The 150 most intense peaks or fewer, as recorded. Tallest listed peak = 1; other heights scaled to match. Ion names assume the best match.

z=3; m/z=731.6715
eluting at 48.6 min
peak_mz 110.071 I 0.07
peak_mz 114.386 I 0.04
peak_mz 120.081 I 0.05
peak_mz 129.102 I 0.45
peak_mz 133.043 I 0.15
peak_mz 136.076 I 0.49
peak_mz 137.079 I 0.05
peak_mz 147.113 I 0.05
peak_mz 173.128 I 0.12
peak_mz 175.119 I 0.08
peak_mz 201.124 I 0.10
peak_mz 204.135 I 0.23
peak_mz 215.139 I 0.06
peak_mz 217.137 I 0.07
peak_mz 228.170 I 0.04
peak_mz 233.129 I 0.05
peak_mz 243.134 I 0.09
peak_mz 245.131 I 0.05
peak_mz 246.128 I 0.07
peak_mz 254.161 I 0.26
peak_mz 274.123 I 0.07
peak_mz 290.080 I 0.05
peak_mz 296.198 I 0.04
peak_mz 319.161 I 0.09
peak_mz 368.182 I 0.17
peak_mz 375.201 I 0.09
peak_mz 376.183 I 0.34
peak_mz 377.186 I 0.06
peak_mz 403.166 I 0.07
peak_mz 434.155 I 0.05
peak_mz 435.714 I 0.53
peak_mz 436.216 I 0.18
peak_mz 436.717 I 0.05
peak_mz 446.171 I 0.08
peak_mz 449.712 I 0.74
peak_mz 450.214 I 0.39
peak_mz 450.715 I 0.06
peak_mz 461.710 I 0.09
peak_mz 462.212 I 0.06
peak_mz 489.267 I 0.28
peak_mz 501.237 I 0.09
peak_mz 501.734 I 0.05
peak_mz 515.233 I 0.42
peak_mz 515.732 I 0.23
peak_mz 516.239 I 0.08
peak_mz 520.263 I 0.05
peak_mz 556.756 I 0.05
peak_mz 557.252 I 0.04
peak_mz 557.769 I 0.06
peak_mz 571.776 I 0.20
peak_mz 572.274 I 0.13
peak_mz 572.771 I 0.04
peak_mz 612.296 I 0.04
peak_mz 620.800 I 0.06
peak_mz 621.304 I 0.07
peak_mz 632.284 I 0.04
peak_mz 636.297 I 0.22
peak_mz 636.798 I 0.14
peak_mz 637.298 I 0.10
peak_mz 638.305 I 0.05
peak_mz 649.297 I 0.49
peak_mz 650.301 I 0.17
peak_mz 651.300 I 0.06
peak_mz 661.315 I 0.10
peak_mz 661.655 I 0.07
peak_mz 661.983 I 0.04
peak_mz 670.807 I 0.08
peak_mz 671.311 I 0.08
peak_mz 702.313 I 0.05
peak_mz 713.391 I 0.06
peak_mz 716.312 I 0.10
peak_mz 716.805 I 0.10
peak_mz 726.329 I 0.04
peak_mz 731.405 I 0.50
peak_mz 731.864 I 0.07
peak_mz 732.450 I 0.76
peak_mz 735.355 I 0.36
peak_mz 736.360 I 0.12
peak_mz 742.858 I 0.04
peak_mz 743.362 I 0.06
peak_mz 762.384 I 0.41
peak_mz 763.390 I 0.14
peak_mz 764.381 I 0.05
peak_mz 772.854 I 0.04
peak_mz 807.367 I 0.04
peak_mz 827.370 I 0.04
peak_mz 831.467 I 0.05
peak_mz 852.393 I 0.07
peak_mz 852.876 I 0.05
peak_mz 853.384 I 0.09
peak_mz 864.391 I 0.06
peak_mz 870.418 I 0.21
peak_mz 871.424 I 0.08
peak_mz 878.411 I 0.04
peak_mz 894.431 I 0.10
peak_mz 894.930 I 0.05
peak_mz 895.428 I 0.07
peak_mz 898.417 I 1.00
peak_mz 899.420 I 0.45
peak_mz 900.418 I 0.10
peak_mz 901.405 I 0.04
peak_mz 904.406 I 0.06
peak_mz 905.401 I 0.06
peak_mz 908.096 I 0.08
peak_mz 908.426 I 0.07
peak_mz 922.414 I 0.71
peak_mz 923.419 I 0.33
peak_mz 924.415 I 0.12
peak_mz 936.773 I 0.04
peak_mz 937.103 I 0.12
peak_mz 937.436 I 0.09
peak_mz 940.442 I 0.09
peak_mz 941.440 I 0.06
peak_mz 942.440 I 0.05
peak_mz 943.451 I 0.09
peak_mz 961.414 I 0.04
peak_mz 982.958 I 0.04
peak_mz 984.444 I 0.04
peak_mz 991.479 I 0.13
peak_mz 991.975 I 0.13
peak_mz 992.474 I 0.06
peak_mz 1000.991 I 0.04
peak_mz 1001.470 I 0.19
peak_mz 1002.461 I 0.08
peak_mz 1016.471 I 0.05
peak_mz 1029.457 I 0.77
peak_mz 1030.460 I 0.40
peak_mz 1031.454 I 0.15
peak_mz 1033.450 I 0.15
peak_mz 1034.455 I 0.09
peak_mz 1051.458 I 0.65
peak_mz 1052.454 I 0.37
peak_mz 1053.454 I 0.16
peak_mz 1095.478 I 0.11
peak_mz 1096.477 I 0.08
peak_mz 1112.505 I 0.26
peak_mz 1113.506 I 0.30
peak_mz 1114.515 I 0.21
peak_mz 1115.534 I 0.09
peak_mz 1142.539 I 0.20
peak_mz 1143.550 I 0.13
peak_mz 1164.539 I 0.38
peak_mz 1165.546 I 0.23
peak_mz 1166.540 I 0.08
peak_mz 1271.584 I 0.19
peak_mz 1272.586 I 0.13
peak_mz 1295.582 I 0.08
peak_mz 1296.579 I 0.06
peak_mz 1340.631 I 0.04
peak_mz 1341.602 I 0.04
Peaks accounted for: 110.071 is imm. H; 129.102 is y1-18; 133.043 is imm. C(cam); 136.076 is imm. Y; 137.079 is imm. Y M+1; 147.113 is y1; 204.135 is y2; 215.139 is LE-28 internal; 217.137 is ML-28 internal; 243.134 is LE internal; 245.131 is ML internal; 246.128 is C[Carbamidomethyl]L-28 internal; 254.161 is b2; 274.123 is C[Carbamidomethyl]L internal; 290.080 is EC[Carbamidomethyl] internal; 319.161 is y3; 368.182 is b7^2; 376.183 is y4; 377.186 is y4 M+1; 403.166 is LEC[Carbamidomethyl] internal; 434.155 is C[Carbamidomethyl]LC[Carbamidomethyl] internal; 446.171 is C[Carbamidomethyl]LGN[Deamidated] internal; 449.712 is b8^2; 450.214 is b8^2 M+1; 450.715 is b8^2 M+2; 461.710 is y8^2; 462.212 is y8^2 M+1; 489.267 is y5; 515.233 is b9^2; 515.732 is b9^2 M+1; 520.263 is b4; 571.776 is b10^2; 572.274 is b10^2 M+1; 572.771 is b10^2 M+2; 636.297 is b11^2; 636.798 is b11^2 M+1; 637.298 is b11^2 M+2; 649.297 is y6; 650.301 is y6 M+1; 651.300 is y6 M+2; 716.312 is b12^2; 735.355 is b7; 736.360 is b7 M+1; 762.384 is y7; 763.390 is y7 M+1; 772.854 is b13^2; 852.876 is b14^2; 853.384 is b14^2 M+1; 870.418 is a8; 871.424 is a8 M+1; 898.417 is b8; 899.420 is b8 M+1; 900.418 is b8 M+2; 922.414 is y8; 923.419 is y8 M+1; 924.415 is y8 M+2; 961.414 is y17-18^2; 1001.470 is a9; 1029.457 is b9; 1030.460 is b9 M+1; 1031.454 is b9 M+2; 1033.450 is y9-18; 1034.455 is y9-18 M+1; 1051.458 is y9; 1052.454 is y9 M+1; 1053.454 is y9 M+2; 1142.539 is b10; 1143.550 is b10 M+1; 1164.539 is y10; 1165.546 is y10 M+1; 1166.540 is y10 M+2; 1271.584 is b11; 1272.586 is b11 M+1; 1295.582 is y11; 1296.579 is y11 M+1
Sequences that fit:
1. RPHETGGYMLEC[Carbamidomethyl]LC[Carbamidomethyl]LGN[Deamidated]GK	near certain
Molecular formula: C91H145N27O30S3
Mass error: +5.2 ppm
Cleavages seen: 14 of 18
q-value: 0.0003
Order taken from the database: R1-P2, H3-E4, T5-G7

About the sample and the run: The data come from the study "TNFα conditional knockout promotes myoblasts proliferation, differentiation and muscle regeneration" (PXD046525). In terms of species, the sample is from Mus musculus. The protein sample was treated with trypsin for digestion. Mass spectrometer Orbitrap Exploris 480, fragmentation HCD.